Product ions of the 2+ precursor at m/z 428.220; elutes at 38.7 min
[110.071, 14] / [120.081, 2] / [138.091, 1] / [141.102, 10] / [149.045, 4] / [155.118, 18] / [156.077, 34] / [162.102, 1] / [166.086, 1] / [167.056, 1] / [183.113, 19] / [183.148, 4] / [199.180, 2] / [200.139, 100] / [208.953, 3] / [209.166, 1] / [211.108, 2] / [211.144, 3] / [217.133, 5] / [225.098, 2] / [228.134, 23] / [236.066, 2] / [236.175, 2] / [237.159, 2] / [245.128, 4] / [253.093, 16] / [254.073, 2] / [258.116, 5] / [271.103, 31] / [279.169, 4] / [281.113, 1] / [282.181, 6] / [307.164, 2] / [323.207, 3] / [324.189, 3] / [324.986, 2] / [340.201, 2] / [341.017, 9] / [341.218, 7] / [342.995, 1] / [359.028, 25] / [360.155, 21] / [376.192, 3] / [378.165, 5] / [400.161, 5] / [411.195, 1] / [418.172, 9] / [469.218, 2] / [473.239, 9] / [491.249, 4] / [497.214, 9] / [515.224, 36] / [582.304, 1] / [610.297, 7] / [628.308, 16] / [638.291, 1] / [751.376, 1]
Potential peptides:
1. NILPFDH	firm, 99%
Elemental formula: C40H58N10O11
Theoretical neutral mass: 854.4287 Da
Neutral mass: 854.425 Da
Residues the ladder does not order: N1-I2
What each peak is: {"156.08": "y1", "271.10": "y2", "418.17": "y3", "515.22": "y4", "258.12": "y4(2+)", "628.31": "y5", "228.13": "b2", "341.22": "b3", "253.09": "y2-18", "400.16": "y3-18", "497.21": "y4-18", "610.30": "y5-18", "211.11": "b2-17", "323.21": "b3-18", "324.19": "b3-17", "200.14": "a2", "183.15": "LP-28 internal", "211.14": "LP internal", "217.13": "PF-28 internal", "245.13": "PF internal", "360.16": "PFD internal", "473.24": "LPFD internal", "110.07": "H immonium", "120.08": "F immonium"}

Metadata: Sampled organism(s): Homo sapiens. MS/MS fragmentation: HCD.